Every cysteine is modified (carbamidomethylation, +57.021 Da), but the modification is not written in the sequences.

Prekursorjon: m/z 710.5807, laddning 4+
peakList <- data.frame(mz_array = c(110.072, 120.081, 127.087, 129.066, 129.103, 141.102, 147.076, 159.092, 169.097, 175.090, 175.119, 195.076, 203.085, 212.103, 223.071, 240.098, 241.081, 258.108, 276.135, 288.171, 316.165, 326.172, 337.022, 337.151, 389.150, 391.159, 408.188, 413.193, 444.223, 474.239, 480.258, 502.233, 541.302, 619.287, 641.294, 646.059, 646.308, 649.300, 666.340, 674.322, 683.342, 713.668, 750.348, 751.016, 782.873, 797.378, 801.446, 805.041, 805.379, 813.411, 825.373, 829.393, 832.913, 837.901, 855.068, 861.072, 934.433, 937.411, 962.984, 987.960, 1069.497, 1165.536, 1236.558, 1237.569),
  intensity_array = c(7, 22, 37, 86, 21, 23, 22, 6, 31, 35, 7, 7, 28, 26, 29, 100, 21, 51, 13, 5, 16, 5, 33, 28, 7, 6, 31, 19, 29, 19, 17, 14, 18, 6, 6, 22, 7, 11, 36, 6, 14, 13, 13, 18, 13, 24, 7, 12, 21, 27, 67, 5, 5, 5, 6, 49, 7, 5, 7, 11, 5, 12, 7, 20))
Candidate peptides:
#1 EQPAFQYSSHVSLQASSGHMWGTFR with an M+1 precursor, fairly confident
Formula: C126H180N36O38S; Protein match: Polymerase delta-interacting protein 2 (POLDIP2, Q9Y2S7); Protein positions: 311-335; Protein's organism: Homo sapiens; Order not shown by the fragments: E1-Q2, P3-A4, F5-Q6, S8-V11, S12-Q14, S16-G18, G22-F24
Interpreted peaks: 175.12 -> y1, 480.26 -> y4, 666.34 -> y5, 797.38 -> y6, 934.43 -> y7, 1165.54 -> y10, 1236.56 -> y11, 782.87 -> y14²⁺, 987.96 -> y18²⁺, 1069.50 -> y19²⁺, 805.04 -> y21³⁺, 861.07 -> y23³⁺, 646.06 -> y23⁴⁺, 258.11 -> b2, 649.30 -> y5-NH3, 240.10 -> b2-H2O, 241.08 -> b2-NH3, 337.15 -> b3-H2O, 408.19 -> b4-H2O, 316.17 -> int PAF, 444.22 -> int QPAF, 110.07 -> imm. H, 120.08 -> imm. F, 159.09 -> imm. W, 646.31 -> y23⁴⁺ M+1, 805.38 -> y21³⁺ M+1, 1237.57 -> y11 M+1

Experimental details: Species: Homo sapiens. The proteins underwent trypsin digestion. Fragmented by HCD.